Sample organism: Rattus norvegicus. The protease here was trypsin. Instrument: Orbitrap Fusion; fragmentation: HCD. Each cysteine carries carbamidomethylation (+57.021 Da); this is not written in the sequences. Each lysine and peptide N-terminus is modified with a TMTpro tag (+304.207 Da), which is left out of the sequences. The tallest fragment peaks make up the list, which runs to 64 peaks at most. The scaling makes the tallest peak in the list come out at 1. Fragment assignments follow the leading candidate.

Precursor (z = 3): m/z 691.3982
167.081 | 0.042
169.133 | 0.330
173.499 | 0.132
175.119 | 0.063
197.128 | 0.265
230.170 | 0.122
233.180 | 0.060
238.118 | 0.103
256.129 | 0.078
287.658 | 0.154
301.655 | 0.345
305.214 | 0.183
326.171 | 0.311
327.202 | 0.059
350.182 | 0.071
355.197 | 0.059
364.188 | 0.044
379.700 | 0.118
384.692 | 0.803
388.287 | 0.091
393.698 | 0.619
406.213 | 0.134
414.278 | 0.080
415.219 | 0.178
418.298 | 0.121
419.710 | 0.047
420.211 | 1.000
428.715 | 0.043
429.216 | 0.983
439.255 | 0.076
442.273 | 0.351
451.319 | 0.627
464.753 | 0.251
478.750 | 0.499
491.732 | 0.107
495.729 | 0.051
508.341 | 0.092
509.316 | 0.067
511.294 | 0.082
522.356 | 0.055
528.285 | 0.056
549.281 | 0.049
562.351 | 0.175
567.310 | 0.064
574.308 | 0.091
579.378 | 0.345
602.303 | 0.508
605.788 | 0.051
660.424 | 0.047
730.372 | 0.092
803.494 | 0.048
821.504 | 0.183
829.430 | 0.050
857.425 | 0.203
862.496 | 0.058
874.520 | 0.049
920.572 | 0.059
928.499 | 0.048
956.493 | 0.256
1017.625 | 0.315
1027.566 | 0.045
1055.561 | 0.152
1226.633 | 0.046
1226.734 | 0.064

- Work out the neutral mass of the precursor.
  Neutral mass = 3 × (m/z − 1.00728) = 2071.173 Da.

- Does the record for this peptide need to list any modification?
  Modifications to report: none.

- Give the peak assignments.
  451.319: y1 +K
579.378: y2 +Q
821.504: y4 +EL
920.572: y5 +V
1017.625: y6 +P
509.316: y6 2+
442.273: b1 +H
602.303: b2 +C
301.655: b2 2+
350.182: b3 2+ +P
393.698: b4 2+ +S
857.425: b5 +A
429.216: b5 2+
956.493: b6 +V
478.750: b6 2+
1055.561: b7 +V
528.285: b7 2+
562.351: y2-NH3
803.494: y4-H2O
384.692: b4-H2O 2+
420.211: b5-H2O 2+
414.278: a1
574.308: a2
829.430: a5
928.499: a6
1027.566: a7
169.133: internal VP-CO
197.128: internal VP
238.118: internal PSA-H2O
256.129: internal PSA
326.171: internal PVE
355.197: internal PSAV
439.255: internal PVEL
567.310: internal PVELQ
305.214: whole tag

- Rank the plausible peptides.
  1. HCPSAVVPVELQK | 0.99

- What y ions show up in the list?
  y1, y2, y4, y5 and y6.